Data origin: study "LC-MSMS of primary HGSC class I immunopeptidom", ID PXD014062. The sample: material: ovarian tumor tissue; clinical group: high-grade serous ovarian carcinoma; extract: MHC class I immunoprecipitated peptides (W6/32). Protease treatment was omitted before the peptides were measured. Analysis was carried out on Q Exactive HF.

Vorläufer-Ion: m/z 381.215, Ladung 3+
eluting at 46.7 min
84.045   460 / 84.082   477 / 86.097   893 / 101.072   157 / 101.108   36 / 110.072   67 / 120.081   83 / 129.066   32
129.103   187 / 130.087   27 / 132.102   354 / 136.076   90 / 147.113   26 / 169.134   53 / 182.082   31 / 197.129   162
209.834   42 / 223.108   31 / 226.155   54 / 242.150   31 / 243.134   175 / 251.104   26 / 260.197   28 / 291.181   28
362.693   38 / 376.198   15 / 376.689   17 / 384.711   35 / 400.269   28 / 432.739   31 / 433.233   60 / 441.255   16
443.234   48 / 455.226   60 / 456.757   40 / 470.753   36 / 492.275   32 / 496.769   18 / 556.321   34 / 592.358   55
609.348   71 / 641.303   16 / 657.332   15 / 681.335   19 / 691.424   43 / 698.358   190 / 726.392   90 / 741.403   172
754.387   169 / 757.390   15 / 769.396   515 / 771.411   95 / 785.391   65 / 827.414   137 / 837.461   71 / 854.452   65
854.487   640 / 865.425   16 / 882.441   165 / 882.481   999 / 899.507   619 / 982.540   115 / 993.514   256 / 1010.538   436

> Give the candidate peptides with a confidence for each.
KPNDSRALQL (very strong)

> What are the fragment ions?
- 132.102: y1 +L
- 226.155: b2 +KP
- 455.226: b4 +ND
- 698.358: b6 +SR
- 769.396: b7 +A
- 882.481: b8 +L
- 1010.538: b9 +Q
- 242.150: y2-H2O
- 243.134: y2-NH3
- 681.335: b6-NH3
- 376.198: b7-H2O(2+)
- 376.689: b7-NH3(2+)
- 432.739: b8-H2O(2+)
- 433.233: b8-NH3(2+)
- 993.514: b9-NH3
- 496.769: b9-H2O(2+)
- 101.108: a1
- 741.403: a7
- 854.487: a8
- 982.540: a9
- 641.303: internal PNDSRA
- 84.045: imm(Q-NH3)
- 84.082: imm(K-NH3)
- 86.097: imm(L/I)
- 101.072: imm(Q)

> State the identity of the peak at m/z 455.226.
The ion b4 accounts for m/z 455.226: the first 4 residues (KPND), charge 1+.

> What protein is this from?
Probable tRNA(His) guanylyltransferase (THG1L, Q9NWX6), residues 73 to 82.